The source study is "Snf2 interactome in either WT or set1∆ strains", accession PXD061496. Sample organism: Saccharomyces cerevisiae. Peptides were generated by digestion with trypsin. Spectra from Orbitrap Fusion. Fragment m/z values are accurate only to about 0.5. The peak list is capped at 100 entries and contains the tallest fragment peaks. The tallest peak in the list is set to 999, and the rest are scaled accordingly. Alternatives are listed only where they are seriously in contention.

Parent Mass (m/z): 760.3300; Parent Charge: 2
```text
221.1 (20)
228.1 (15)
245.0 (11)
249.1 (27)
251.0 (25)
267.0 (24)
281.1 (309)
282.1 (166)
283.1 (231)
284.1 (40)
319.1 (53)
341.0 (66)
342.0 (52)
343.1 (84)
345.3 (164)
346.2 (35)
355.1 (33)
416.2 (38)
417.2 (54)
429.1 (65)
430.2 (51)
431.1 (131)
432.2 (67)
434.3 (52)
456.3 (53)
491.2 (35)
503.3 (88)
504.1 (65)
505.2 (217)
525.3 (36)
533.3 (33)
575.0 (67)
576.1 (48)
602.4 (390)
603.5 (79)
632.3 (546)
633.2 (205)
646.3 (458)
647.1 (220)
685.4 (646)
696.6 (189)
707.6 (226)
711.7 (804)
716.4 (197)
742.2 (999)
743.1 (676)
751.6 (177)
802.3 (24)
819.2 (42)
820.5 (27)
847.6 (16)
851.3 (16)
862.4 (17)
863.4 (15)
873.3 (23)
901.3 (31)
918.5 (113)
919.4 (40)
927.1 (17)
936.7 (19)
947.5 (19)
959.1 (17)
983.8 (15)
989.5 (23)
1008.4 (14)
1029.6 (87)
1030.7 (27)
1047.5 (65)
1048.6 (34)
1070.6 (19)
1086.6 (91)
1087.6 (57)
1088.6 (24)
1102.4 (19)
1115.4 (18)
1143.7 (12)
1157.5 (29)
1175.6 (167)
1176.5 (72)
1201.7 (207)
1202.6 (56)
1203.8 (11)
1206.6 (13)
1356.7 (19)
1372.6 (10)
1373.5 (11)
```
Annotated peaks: 319.1 is b2, 345.3 is y3, 416.2 is b3-H2O, 417.2 is b3-NH3, 434.3 is b3, 456.3 is y4-NH3, 491.2 is b4, 602.4 is y5, 603.5 is y5 M+1, 751.6 is p-H2O²⁺, 819.2 is b7, 918.5 is b8, 919.4 is b8 M+1, 1029.6 is y9, 1030.7 is y9 M+1, 1047.5 is b9, 1048.6 is b9 M+1, 1086.6 is y10, 1087.6 is y10 M+1, 1157.5 is b10-H2O, 1175.6 is b10, 1176.5 is b10 M+1, 1201.7 is y11, 1202.6 is y11 M+1
Proposed peptide: [Carbamidomethyl]-C[Carbamidomethyl]TDGPC[Carbamidomethyl]AVEQPTK
Certainty: 30%
Neutral mass: 1518.645 Da